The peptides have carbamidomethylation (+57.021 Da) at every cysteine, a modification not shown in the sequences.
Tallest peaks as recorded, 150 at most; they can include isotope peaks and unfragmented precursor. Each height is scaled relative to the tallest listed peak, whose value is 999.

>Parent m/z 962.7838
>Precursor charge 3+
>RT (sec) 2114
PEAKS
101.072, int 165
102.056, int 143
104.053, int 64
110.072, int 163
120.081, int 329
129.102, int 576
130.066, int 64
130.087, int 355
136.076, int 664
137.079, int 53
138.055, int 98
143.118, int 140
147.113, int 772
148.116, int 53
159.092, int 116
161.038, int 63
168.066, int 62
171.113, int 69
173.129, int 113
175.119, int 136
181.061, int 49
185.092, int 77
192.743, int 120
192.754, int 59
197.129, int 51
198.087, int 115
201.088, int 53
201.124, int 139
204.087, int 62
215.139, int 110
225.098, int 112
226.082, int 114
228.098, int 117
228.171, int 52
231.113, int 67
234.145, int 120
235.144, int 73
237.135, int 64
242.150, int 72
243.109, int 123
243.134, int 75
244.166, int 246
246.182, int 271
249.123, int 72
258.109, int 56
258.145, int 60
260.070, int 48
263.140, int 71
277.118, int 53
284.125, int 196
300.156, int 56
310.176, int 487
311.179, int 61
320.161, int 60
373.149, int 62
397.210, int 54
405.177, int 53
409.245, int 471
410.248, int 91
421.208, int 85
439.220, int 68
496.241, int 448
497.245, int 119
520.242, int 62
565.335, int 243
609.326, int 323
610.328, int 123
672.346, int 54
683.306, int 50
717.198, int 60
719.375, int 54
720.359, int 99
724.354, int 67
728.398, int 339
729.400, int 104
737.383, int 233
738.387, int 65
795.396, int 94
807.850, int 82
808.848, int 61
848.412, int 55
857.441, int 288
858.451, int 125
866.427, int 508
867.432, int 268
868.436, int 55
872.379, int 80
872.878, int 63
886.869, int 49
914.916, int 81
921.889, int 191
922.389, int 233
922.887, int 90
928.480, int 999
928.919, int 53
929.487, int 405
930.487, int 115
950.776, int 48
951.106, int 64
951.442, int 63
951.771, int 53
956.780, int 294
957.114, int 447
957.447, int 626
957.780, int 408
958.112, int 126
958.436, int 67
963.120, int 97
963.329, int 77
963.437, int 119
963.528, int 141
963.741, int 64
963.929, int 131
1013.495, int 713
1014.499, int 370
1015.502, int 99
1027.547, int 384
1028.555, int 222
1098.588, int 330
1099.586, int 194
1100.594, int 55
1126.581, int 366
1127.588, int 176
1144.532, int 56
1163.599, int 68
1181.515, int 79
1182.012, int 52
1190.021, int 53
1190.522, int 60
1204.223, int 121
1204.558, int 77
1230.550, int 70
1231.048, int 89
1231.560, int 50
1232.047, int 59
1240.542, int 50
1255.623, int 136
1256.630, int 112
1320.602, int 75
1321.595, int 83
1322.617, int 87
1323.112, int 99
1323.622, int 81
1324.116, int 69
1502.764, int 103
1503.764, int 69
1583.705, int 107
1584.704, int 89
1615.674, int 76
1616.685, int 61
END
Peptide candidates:
1. [+43.0058]-DTWYATGILSFDKSCAVAEYGVYVK, probability 90%
Elemental formula: C132H192N30O41S | Precursor error: -9.9 ppm | Cleavages seen: 9 of 24 | Protein: Haptoglobin (HP, P00738) | Order taken from the database: D1-C15, G21-V22
Explained peaks: 147.11 -> y1; 246.18 -> y2; 409.25 -> y3; 565.34 -> y5; 728.40 -> y6; 857.44 -> y7; 928.48 -> y8; 1027.55 -> y9; 1098.59 -> y10; 129.10 -> y1-H2O; 130.09 -> y1-NH3; 228.17 -> y2-H2O; 1181.52 -> b21-NH3 2+; 143.12 -> int GI-CO; 171.11 -> int GI; 173.13 -> int LS-CO; 201.09 -> int AE; 201.12 -> int LS; 235.14 -> int VY-CO; 242.15 -> int AVA; 263.14 -> int VY; 300.16 -> int VAE; 320.16 -> int YGV; 102.06 -> E immonium; 120.08 -> F immonium; 136.08 -> Y immonium; 159.09 -> W immonium; 137.08 -> Y immonium 13C; 148.12 -> y1 13C; 410.25 -> y3 13C; 729.40 -> y6 13C; 858.45 -> y7 13C; 929.49 -> y8 13C; 930.49 -> y8 13C2; 1028.56 -> y9 13C; 1099.59 -> y10 13C; 1100.59 -> y10 13C2; 1182.01 -> b21-NH3 2+ 13C

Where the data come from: The biological material was derived from Homo sapiens. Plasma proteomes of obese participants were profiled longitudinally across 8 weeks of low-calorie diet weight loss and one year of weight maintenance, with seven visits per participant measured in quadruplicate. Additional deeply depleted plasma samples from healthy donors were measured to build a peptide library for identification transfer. The sample: material: blood plasma; clinical group: obesity; extract: undepleted plasma digest. MS2 fragmentation method: HCD.